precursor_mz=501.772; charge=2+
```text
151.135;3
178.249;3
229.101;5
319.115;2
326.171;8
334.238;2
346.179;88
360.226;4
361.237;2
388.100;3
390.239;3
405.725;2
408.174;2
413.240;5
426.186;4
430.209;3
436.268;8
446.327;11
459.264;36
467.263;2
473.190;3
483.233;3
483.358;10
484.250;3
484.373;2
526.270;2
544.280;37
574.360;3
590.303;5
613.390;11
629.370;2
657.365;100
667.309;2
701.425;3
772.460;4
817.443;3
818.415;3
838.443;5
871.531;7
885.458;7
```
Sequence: ALDIMIPMV
Reliability: 0.99
Modifications: none
Matched intensity: 70%
Bonds covered: 5 of 8
Source protein: Mitogen-activated protein kinase kinase kinase 5 (MAP3K5, Q99683)
Position in protein: 371-379
Protein's organism: Homo sapiens
Peak assignments: 229.101 -> PM internal | 346.179 -> y3 | 413.240 -> b4 | 459.264 -> y4 | 526.270 -> b5-H2O | 544.280 -> b5 | 590.303 -> y5 | 629.370 -> a6 | 657.365 -> b6 | 818.415 -> y7 | 885.458 -> b8

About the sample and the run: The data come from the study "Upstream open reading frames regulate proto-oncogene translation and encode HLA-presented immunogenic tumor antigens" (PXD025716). Derived from Homo sapiens. Sample details: material: CD34-enriched hematopoietic progenitor cells from mobilized blood; clinical group: benign (no hematological malignancy); extract: HLA class I peptides (W6/32 immunoaffinity); method: nano-LC-MS/MS, Orbitrap Fusion Lumos, CID, positive. Protease: none. Ions fragmented via CID.